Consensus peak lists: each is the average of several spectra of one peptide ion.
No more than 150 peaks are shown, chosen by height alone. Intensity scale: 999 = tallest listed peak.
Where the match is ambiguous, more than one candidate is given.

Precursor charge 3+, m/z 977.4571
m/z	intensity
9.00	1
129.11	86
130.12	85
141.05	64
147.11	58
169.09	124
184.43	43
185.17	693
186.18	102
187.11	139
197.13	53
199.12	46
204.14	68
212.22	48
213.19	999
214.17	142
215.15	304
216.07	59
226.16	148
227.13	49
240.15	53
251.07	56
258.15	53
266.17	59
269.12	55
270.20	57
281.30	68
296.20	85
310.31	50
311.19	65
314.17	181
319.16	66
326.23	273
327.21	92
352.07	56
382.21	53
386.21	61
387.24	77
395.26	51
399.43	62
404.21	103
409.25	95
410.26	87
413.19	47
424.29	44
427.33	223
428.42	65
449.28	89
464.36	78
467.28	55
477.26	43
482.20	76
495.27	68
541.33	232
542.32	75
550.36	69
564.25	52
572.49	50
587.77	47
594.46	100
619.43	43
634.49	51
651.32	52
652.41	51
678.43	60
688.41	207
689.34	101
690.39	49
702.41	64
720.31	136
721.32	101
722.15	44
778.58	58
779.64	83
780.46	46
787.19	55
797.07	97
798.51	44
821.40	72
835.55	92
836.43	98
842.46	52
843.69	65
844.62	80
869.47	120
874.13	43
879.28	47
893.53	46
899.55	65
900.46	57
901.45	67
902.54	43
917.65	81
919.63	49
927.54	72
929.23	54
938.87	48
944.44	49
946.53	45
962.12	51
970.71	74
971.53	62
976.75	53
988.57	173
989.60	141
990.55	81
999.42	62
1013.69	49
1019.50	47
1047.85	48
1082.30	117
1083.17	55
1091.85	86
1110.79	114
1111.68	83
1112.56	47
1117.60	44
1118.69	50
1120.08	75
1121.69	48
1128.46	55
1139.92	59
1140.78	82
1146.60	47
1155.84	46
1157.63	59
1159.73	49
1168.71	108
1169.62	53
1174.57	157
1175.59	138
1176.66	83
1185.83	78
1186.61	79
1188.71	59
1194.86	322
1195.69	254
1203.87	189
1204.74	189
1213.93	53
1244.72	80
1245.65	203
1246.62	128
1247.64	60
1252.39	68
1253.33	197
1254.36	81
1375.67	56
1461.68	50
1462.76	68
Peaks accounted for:
147.11,y(1)
404.21,y(3)
541.33,y(4)
688.41,y(5)
901.45,y(7)
988.57,y(8)
1117.60,y(9)
1174.57,y(10)
1245.65,y(11)
1461.68,y(13)
927.54,y(16)²⁺
1019.50,y(18)²⁺
1091.85,y(20)²⁺
1168.71,y(22)²⁺
213.19,b(2)
326.23,b(3)
427.33,b(4)
836.43,b(9)
893.53,b(10)
1244.72,b(13)
129.11,y(1)-H2O
258.15,y(2)-H2O
386.21,y(3)-H2O
387.24,y(3)-NH3
409.25,b(4)-H2O
185.17,a(2)
1203.87,y(24)-H3PO4²⁺ or y(23)²⁺
428.42,b(4)+i
542.32,y(4)+i
689.34,y(5)+i
902.54,y(7)+i
1175.59,y(10)+i
1246.62,y(11)+i
Best hit: IVITPAGPSGPSS[Phospho]PQSEAGESNVFHQEK
Confidence: favoured, 80%
Runners-up: IVITPAGPSGPSSPQS[Phospho]EAGESNVFHQEK [outside chance, 10%]; IVITPAGPSGPS[Phospho]SPQSEAGESNVFHQEK [outside chance, 10%]

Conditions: This sample is of Zea mays origin. The data were collected using HCD fragmentation. Fragment m/z values are accurate only to about 0.5.